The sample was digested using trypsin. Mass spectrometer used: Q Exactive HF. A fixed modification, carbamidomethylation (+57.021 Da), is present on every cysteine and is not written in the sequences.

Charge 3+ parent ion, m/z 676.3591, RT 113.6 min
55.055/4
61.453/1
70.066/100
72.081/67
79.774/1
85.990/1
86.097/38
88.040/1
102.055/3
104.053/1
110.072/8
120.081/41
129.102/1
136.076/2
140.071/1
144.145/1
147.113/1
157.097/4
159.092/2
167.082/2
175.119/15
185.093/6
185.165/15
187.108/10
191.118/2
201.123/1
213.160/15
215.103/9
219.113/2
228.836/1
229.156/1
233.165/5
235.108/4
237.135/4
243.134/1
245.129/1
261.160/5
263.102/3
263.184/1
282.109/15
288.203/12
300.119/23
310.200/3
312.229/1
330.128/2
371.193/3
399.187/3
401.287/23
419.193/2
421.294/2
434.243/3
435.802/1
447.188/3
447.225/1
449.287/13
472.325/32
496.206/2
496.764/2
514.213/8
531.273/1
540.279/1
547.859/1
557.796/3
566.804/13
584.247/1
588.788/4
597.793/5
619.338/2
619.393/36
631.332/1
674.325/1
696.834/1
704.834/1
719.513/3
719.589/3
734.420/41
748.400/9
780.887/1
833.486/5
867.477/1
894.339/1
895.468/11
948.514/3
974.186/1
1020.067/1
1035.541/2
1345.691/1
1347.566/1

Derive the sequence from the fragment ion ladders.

Converting the precursor at m/z 676.3591 (3+) to neutral mass gives 2026.055 Da.

The y series is read from the C-terminus and starts from water plus a proton (19.018):
y1 175.119: +156.101 = R
y2 288.203: +113.084 = L/I
y3 401.287: +113.084 = L/I
y4 472.325: +71.038 = A
y5 619.393: +147.068 = F
y6 734.420: +115.027 = D
y7 833.486: +99.066 = V
y8 948.514: +115.028 = D
y9 1035.541: +87.027 = S
Beyond the last y ion, up to the whole peptide (MH+): 991.52 = a gap, left open

b fragments, read from the N-terminus, starting with one proton (1.007):
b2 213.160: +212.153 = a gap that fits L/I + V (order open)
b3 312.229: +99.069 = V
b4 449.287: +137.058 = H
b ion 748.400: +299.113 = a gap, left open
b ion 895.468: +147.068 = F

The complement of y 1035.541 lies 97.06 from b 895.468: P

Sequence with mass gaps: [212.153 Da]VH[299.113 Da]FPSDVDFALLR. Read L as L or I.

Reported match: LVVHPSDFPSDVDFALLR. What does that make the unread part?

LV accounts for the 212.153 gap (calc. 212.152).
PSD accounts for the 299.113 gap (calc. 299.112).
The whole peptide comes to 2026.052 Da, against 2026.055 measured.

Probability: 99%
Interpreted peaks:
m/z 175.12: y1 +R
m/z 288.20: y2 +L
m/z 401.29: y3 +L
m/z 472.33: y4 +A
m/z 619.39: y5 +F
m/z 310.20: y5^2
m/z 734.42: y6 +D
m/z 833.49: y7 +V
m/z 948.51: y8 +D
m/z 1035.54: y9 +S
m/z 566.80: y10^2 +P
m/z 213.16: b2 +LV
m/z 312.23: b3 +V
m/z 449.29: b4 +H
m/z 748.40: b7 +PSD
m/z 895.47: b8 +F
m/z 496.76: b9^2 +P
m/z 540.28: b10^2 +S
m/z 597.79: b11^2 +D
m/z 557.80: y10-H2O^2
m/z 631.33: y11-H2O^2
m/z 780.89: y14-H2O^2
m/z 531.27: b10-H2O^2
m/z 588.79: b11-H2O^2
m/z 185.17: a2
m/z 421.29: a4
m/z 867.48: a8
m/z 157.10: internal PS-CO
m/z 167.08: internal PS-H2O
m/z 185.09: internal PS
m/z 187.11: internal DV-CO
m/z 191.12: internal FA-CO
m/z 215.10: internal DV
m/z 219.11: internal FA
m/z 235.11: internal DF-CO
m/z 237.14: internal VH
m/z 245.13: internal FP
m/z 263.10: internal DF
m/z 282.11: internal PSD-H2O
m/z 300.12: internal PSD
m/z 330.13: internal DVD
m/z 399.19: internal PSDV
m/z 447.19: internal PSDF
m/z 447.23: internal DFAL
m/z 514.21: internal PSDVD
m/z 70.07: imm P
m/z 72.08: imm V
m/z 86.10: imm L/I
m/z 88.04: imm D
m/z 110.07: imm H
m/z 120.08: imm F